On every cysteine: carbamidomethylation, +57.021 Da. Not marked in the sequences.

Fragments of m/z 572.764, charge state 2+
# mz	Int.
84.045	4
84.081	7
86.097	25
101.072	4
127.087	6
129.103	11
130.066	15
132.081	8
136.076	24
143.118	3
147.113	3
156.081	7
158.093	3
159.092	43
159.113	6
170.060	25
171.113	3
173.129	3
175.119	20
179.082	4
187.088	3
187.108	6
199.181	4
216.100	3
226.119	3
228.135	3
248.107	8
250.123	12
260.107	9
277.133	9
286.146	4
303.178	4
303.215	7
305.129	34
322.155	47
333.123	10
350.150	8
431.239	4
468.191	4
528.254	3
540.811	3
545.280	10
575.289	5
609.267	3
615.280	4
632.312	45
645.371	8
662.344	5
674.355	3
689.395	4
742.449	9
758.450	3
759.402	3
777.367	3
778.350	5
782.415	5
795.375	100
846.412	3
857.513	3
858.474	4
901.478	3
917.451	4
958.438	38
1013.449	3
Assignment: WYYSNQQR
Est. probability: 99%
Alternative assignments: none in contention
Molecular formula: C52H69N15O15; Calculated monoisotopic mass: 1143.5098 Da; Share of listed intensity explained: 54%; Bond coverage: 7 of 7; Precursor neutral mass: 1143.513 Da
Marked peaks:
- 84.05: imm(Q-NH3)
- 101.07: imm(Q)
- 136.08: imm(Y)
- 158.09: y1-NH3
- 159.09: imm(W)
- 175.12: y1
- 303.18: y2
- 322.16: a2
- 350.15: b2
- 431.24: y3
- 528.25: y4-NH3
- 545.28: y4
- 615.28: y5-NH3
- 632.31: y5
- 777.37: y6-H2O
- 778.35: y6-NH3
- 795.38: y6
- 958.44: y7

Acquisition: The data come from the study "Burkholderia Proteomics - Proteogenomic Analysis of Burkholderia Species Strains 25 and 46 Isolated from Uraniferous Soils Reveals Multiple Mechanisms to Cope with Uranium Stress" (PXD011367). The sample was obtained from Burkholderia sp. H5.7(2011). The sample was digested using trypsin. These spectra were measured on Q Exactive.